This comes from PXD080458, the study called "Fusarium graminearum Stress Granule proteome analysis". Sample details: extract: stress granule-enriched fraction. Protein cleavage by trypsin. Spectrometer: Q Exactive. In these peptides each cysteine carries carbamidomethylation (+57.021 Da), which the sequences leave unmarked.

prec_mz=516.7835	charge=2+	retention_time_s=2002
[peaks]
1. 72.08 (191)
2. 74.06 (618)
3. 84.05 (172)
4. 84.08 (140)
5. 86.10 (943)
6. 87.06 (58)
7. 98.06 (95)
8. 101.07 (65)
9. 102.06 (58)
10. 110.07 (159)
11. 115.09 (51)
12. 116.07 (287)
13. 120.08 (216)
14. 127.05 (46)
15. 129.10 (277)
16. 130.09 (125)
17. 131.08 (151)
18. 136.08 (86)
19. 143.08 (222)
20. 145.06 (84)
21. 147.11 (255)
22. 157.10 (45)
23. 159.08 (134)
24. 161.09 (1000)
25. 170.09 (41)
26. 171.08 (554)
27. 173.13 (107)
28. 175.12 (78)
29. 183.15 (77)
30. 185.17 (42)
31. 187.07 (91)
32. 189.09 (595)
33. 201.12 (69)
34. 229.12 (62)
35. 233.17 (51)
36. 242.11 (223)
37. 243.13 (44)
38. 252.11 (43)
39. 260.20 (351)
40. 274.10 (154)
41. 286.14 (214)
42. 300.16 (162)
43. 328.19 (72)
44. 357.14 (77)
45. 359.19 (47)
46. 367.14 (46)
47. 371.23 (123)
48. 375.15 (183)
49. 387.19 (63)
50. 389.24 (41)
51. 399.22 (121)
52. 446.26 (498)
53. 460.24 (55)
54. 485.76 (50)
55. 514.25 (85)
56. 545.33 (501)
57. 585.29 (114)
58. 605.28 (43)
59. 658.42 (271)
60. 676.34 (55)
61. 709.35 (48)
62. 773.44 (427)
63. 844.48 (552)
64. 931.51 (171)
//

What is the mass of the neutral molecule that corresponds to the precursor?
Take the m/z, subtract 1.00728, multiply what remains by 2, and you get 1031.552 Da.

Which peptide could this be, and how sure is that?
TSADIVGEIK, 99%

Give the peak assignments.
161.09: a2 | 86.10: immonium L/I | 74.06: a1 | 189.09: b2 | 171.08: b2-H2O | 844.48: y8 | 545.33: y5 | 446.26: y4 | 773.44: y7 | 260.20: y2 | 129.10: y1-H2O | 658.42: y6 | 147.11: y1 | 242.11: b3-H2O | 286.14: internal VGE | 72.08: immonium V | 375.15: b4 | 84.05: immonium E-H2O | 931.51: y9 | 300.16: internal ADI | 274.10: internal SAD | 131.08: internal SA-CO | 84.08: immonium K-NH3 | 159.08: internal SA | 130.09: y1-NH3 | 371.23: y3-H2O | 399.22: internal ADIV | 187.07: internal AD | 357.14: b4-H2O | 328.19: internal DIV | 201.12: internal DI-CO | 387.19: internal SADI | 229.12: internal DI | 102.06: immonium E | 157.10: internal VG | 243.13: internal EI | 389.24: y3

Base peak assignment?
The peak at m/z 161.09 is the ion a2, which here means the first 2 residues (TS), charge 1+, minus CO.